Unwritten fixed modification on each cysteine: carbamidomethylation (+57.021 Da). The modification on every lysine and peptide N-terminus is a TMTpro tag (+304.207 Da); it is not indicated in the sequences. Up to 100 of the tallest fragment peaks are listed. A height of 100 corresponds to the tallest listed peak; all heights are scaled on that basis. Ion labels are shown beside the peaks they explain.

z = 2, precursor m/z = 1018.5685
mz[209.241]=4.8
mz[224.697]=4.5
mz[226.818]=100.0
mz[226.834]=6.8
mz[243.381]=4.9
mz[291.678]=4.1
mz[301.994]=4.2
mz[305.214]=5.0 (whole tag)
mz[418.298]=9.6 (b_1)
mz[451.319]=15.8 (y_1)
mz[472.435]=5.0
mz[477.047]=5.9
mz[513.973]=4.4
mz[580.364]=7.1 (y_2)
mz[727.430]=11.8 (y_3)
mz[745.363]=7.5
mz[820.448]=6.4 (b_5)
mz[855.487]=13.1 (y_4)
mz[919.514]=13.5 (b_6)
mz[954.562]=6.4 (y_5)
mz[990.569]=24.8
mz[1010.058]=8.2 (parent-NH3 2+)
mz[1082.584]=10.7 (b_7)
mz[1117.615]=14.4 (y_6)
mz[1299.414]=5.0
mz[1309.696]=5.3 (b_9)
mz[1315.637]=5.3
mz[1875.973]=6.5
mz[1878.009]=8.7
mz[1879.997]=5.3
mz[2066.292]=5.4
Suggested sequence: LSNNSVYVQFEK
Confidence: confident
Theoretical neutral mass: 2035.1235 Da
Error: -0.5 ppm
Source protein: Type II secretion system protein GspN (Bd1583, Q6MMP3)
Location: 49-60
Species: Bdellovibrio bacteriovorus

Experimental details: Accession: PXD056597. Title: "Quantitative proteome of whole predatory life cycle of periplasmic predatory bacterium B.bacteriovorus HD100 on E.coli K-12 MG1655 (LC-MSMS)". The sample originates from Bdellovibrio bacteriovorus HD100. Conditions of this sample: strain: HD100 and K-12 MG1655; material: cell pellet; genotype: wild type; medium: Ca/HEPES buffer. Proteolysis: trypsin. The instrument was Orbitrap Fusion Lumos.